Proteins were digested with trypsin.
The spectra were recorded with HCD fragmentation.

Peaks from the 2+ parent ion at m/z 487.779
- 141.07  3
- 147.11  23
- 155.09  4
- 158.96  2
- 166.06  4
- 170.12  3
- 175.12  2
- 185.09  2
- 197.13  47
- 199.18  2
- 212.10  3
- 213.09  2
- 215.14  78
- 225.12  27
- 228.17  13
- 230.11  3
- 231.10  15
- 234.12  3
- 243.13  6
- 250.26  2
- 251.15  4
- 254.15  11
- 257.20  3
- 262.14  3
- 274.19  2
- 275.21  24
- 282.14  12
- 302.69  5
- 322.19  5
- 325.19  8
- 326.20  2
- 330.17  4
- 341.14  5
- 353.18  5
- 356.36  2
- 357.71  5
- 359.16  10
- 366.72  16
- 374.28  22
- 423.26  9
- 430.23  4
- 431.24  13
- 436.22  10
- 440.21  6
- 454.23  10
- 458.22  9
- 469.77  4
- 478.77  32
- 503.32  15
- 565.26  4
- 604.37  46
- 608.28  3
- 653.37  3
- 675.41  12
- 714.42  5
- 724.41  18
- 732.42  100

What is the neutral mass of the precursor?
Multiplying (m/z − 1.00728) by 2 gives a neutral mass of 973.543 Da.

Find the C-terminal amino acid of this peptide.
The residue is lysine (K).

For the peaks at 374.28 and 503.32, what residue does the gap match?
The distance between the peaks is 129.04, which fits the residue mass of glutamate (E), 129.04.

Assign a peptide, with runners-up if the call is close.
ELGATEVKK - firm

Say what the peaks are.
147.11 y(1)
212.10 int. GAT-H2O
213.09 int. TE-H2O
215.14 a(2)
225.12 b(2)-H2O
228.17 int. VK
230.11 int. GAT
231.10 int. TE
243.13 b(2)
257.20 y(2)-H2O
275.21 y(2)
282.14 b(3)-H2O
302.69 y(5)^2
330.17 int. TEV
353.18 b(4)-H2O
357.71 y(7)-H2O^2
359.16 int. GATE
366.72 y(7)^2
374.28 y(3)
423.26 y(8)^2
454.23 b(5)-H2O
478.77 precursor-H2O^2
503.32 y(4)
604.37 y(5)
675.41 y(6)
714.42 y(7)-H2O
732.42 y(7)

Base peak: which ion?
Peak at m/z 732.42, assigned y(7): the last 7 residues (GATEVKK), charge 1+.

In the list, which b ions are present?
b2.

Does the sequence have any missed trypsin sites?
1, after K8.

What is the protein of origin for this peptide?
Iron ABC transporter (AZI87_13505, A0A161PB31, Bdellovibrio bacteriovorus), residues 163 to 171; it is shared, with other genes numbering 1.